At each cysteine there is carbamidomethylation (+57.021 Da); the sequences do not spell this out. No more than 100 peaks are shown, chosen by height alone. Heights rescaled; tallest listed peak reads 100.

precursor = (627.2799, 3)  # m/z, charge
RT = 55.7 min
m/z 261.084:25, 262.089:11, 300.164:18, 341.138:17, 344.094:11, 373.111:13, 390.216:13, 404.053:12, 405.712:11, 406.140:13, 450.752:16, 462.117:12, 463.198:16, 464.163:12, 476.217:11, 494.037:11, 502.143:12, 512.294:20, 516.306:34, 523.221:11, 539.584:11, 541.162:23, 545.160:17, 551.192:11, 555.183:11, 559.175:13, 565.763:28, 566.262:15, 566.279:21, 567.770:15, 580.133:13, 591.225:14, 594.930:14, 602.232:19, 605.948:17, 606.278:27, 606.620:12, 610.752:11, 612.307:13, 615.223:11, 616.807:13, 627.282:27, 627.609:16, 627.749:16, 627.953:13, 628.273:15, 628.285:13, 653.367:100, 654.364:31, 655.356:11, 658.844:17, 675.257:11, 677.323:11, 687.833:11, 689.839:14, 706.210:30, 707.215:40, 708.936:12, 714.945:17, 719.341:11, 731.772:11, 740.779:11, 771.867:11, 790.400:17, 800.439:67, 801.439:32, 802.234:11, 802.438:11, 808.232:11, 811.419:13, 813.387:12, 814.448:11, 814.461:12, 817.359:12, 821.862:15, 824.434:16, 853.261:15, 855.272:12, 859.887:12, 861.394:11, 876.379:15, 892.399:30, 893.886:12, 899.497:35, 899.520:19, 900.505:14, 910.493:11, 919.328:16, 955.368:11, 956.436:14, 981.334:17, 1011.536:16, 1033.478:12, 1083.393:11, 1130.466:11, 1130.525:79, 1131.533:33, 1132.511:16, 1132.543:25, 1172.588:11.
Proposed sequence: PCDEGM[+15.9949]FQVFHDLLR
Confidence in the match: near certain
Molecular formula: C82H122N22O25S2; Mass error: -11.4 ppm; Matched intensity: 27%; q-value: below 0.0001; Precursor neutral mass: 1878.818 Da
Assigned peaks: 373.111 [b3] | 516.306 [y4] | 541.162 [b5-H2O] | 559.175 [b5] | 594.930 [y14+++] | 605.948 [p-CH4SO+++] | 606.278 [p-CH4SO+++ M+1] | 627.282 [p+++] | 653.367 [y5] | 689.839 [y11++] | 706.210 [b6] | 731.772 [b12-NH3++] | 800.439 [y6] | 801.439 [y6 M+1] | 802.438 [y6 M+2] | 853.261 [b7] | 899.520 [y7] | 981.334 [b8]

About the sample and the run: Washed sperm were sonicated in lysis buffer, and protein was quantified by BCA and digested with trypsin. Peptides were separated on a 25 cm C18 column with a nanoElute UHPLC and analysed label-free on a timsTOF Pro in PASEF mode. The sample: organism: Macaca fascicularis; material: sperm. enzyme=trypsin. Measurements were performed with timsTOF Pro as the instrument.